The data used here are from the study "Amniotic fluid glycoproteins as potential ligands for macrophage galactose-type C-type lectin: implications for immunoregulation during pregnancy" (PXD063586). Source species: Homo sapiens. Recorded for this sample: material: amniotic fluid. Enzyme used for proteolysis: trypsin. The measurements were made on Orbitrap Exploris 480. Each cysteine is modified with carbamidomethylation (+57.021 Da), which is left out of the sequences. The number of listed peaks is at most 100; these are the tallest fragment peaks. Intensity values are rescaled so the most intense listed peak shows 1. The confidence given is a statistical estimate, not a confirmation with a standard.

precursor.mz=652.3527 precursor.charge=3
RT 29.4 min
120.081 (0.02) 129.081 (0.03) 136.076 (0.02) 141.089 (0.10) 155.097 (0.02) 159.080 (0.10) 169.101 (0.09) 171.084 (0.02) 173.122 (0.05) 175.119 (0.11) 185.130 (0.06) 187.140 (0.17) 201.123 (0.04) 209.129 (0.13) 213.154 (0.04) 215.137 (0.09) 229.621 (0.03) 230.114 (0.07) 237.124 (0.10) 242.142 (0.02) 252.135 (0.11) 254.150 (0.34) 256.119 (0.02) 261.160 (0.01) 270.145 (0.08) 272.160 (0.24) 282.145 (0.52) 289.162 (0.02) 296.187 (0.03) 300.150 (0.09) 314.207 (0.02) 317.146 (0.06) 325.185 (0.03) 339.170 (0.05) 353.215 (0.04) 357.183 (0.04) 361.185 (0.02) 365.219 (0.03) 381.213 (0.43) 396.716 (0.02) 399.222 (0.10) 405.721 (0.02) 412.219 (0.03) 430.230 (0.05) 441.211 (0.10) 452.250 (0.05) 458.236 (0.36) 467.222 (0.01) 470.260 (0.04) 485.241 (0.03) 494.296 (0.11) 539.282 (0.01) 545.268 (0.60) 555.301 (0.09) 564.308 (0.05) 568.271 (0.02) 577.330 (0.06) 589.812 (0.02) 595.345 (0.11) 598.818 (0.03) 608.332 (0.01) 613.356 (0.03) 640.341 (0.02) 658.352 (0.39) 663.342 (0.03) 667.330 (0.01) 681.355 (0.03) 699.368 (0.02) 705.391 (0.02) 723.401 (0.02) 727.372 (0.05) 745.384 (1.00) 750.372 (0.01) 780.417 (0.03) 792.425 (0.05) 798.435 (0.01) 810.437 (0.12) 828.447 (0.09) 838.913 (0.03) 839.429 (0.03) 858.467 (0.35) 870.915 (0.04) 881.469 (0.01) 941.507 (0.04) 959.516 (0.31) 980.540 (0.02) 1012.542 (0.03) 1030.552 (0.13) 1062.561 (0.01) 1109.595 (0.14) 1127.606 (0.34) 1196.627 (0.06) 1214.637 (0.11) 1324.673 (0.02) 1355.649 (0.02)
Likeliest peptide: GEIVLTQSPATLSLSPGER [very strong]
Chemical formula: C84H143N23O30
Mass error: -0.4 ppm
Backbone bonds with an ion: 13 of 18
Order taken from the database: G1-V4, L5-T6, G17-E18
Peaks accounted for: 745.38 -> y7 | 545.27 -> y5 | 282.15 -> b3-H2O | 381.21 -> b4-H2O | 658.35 -> y6 | 458.24 -> y4 | 858.47 -> y8 | 1127.61 -> y11 | 959.52 -> y9 | 272.16 -> a3 | 1109.60 -> y11-H2O | 1030.55 -> y10 | 810.44 -> b8-H2O | 252.14 -> internal-PAT-H2O | 494.30 -> b5-H2O | 1214.64 -> y12 | 595.35 -> b6-H2O | 175.12 -> y1 | 399.22 -> b4 | 441.21 -> y4-NH3 | 555.30 -> y11-H2O²⁺ | 828.45 -> b8 | 270.15 -> internal-PAT | 230.11 -> internal-TQ | 1196.63 -> y12-H2O | 317.15 -> internal-TQS | 430.23 -> internal-LTQS | 727.37 -> y7-H2O | 564.31 -> y11²⁺ | 941.51 -> y9-H2O | 470.26 -> internal-PATLS | 201.12 -> internal-LS | 598.82 -> y12-H2O²⁺ | 1012.54 -> y10-H2O | 613.36 -> b6 | 229.62 -> y4²⁺ | 663.34 -> y13-NH3²⁺ | 314.21 -> internal-VLT | 361.19 -> y3 | 640.34 -> y6-H2O | 723.40 -> b7-H2O